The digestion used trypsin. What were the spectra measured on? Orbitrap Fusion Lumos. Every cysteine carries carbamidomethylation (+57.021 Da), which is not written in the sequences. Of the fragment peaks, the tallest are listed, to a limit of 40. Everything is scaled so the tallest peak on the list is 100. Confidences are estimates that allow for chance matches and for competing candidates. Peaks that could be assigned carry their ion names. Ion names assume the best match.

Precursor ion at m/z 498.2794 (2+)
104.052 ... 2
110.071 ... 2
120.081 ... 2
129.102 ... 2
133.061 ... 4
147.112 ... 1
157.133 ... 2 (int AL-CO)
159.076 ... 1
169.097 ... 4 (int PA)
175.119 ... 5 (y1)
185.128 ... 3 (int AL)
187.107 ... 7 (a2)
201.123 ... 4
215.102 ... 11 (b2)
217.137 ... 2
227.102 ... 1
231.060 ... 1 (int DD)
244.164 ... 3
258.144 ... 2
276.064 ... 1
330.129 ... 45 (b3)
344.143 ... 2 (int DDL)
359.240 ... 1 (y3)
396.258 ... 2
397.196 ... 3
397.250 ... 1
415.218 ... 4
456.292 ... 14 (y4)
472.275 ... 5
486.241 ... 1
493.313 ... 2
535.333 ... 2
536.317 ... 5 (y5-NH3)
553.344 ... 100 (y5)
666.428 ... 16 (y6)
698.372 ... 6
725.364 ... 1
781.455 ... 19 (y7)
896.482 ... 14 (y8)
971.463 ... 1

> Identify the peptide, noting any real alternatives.
VDDLPPALR - 99%